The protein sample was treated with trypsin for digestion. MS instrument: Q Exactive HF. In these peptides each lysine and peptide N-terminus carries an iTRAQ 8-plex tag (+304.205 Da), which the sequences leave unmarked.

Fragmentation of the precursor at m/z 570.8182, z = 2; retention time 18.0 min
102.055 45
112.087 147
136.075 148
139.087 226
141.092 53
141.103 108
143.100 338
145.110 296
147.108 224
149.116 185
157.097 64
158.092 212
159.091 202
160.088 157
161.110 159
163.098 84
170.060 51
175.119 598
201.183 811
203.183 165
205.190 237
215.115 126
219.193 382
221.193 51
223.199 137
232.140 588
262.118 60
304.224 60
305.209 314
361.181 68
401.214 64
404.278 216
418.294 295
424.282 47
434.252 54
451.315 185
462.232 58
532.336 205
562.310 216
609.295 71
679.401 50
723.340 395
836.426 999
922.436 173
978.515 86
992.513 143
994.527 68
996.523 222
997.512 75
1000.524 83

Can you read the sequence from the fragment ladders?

Converting the precursor at m/z 570.8182 (2+) to neutral mass gives 1139.622 Da.

Start at 19.018 (water plus a proton) and follow the y series from the C-terminus:
y1 175.119: +156.101 = R
y2 232.140: +57.021 = G
y3 361.181: +129.041 = E
y4 462.232: +101.051 = T
y5 609.295: +147.063 = F
y6 723.340: +114.045 = N
Subtract the last y ion from the whole peptide (MH+): 417.29 = L/I with the terminal +304.21

Starting from a proton (1.007), the b series reads from the N-terminus:
b1 418.294: +417.287 = L/I with the terminal +304.21
b2 532.336: +114.042 = N
b3 679.401: +147.065 = F

The peptide INFTEGR is the match, with a theoretical mass of 1139.624 Da. The ladders do not distinguish L from I.

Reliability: confident, 99%
Identified fragments: y1 at 175.119; y2 at 232.140; y3 at 361.181; y4 at 462.232; y5 at 609.295; y6 at 723.340; b1 at 418.294; b2 at 532.336; b3 at 679.401; y1-NH3 at 158.092; y2-NH3 at 215.115; precursor-NH3++ at 562.310; imm E at 102.055; imm R-NH3 at 112.087; intact tag at 305.209